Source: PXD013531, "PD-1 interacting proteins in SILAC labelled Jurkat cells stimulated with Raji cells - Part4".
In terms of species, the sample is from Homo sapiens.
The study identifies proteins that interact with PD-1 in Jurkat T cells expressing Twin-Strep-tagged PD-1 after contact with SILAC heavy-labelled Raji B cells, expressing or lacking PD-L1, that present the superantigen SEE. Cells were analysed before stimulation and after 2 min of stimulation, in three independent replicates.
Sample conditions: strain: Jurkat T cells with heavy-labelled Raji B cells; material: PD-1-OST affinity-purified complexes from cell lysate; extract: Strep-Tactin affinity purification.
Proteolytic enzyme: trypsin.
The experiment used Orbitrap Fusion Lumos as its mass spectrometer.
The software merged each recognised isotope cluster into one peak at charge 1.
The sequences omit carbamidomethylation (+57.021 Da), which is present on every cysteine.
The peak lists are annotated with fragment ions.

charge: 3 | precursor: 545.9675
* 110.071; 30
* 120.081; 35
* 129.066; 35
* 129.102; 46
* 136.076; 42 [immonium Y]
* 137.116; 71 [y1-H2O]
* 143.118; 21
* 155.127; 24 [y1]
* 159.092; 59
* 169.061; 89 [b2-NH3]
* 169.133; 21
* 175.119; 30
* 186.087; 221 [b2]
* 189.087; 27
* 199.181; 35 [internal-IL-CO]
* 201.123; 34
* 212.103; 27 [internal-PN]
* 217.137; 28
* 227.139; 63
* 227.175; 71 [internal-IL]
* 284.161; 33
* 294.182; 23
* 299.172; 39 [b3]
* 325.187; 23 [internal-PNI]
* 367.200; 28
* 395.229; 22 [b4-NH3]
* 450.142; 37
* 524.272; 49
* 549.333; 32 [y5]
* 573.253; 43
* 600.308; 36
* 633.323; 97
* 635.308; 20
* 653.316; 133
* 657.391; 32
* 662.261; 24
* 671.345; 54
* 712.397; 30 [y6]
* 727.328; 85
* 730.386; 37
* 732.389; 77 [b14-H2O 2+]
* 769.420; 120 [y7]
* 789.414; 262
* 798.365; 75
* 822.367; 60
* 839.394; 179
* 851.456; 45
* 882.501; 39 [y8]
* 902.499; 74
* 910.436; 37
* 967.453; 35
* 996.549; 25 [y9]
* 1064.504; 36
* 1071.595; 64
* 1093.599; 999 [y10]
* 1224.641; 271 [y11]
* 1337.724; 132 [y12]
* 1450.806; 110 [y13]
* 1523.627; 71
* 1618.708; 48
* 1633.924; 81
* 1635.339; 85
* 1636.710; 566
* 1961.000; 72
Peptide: GQILMPNIGYGSNK[Label:13C(6)15N(2)]K[Label:13C(6)15N(2)] (almost certain)
Chemical formula: C59[13C]12H118N16[15N]4O21S
Theoretical neutral mass: 1634.8785 Da
Share of listed intensity explained: 46%
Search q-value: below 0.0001
From protein: Large ribosomal subunit protein eL32 (RPL32, P62910)
Residues: 51-65
Precursor neutral mass: 1634.881 Da
Order taken from the database: G1-Q2, G11-K14